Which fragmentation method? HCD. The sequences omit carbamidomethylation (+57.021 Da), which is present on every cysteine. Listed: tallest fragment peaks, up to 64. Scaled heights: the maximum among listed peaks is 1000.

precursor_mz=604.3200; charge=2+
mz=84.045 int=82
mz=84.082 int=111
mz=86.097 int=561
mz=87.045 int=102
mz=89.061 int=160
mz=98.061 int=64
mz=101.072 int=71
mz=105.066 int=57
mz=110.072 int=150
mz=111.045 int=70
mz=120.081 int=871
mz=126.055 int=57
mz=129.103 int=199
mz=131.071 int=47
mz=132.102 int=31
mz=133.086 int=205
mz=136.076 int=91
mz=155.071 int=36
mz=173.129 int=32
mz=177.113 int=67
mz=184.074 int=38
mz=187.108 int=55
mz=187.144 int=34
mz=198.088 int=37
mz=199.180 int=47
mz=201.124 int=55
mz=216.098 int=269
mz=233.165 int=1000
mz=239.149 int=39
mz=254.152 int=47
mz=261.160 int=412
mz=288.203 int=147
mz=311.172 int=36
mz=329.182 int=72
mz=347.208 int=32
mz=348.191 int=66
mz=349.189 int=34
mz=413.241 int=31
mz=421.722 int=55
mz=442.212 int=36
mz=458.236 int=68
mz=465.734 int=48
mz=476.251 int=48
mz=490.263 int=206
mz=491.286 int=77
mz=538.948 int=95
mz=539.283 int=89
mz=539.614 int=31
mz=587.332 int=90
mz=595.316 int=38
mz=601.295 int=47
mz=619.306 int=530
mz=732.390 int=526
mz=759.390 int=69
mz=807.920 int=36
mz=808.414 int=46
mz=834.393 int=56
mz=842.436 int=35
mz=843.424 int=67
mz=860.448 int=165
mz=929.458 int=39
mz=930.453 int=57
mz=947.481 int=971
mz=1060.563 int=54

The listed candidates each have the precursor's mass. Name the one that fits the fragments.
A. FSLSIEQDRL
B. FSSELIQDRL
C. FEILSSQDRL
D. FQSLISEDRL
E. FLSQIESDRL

The answer is E. Count of matched b and y ions: 5 for A, 3 for B, 3 for C, 6 for D and 11 for E.

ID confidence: almost certain
Matched peaks: imm E-H2O 84.045, imm L/I 86.097, imm Q 101.072, imm F 120.081, y1 132.102, int LS-CO 173.129, int SQ-H2O 198.088, int LS 201.124, int SQ 216.098, a2 233.165, b2 261.160, y2 288.203, int LSQ-H2O 311.172, int LSQ 329.182, b3 348.191, y7-H2O(2+) 421.722, b4-H2O 458.236, y8-NH3(2+) 465.734, b4 476.251, y4 490.263, precursor-H2O(2+) 595.316, y5-H2O 601.295, y5 619.306, y6 732.390, y7-H2O 842.436, y7-NH3 843.424, y7 860.448, y8-NH3 930.453, y8 947.481, y9 1060.563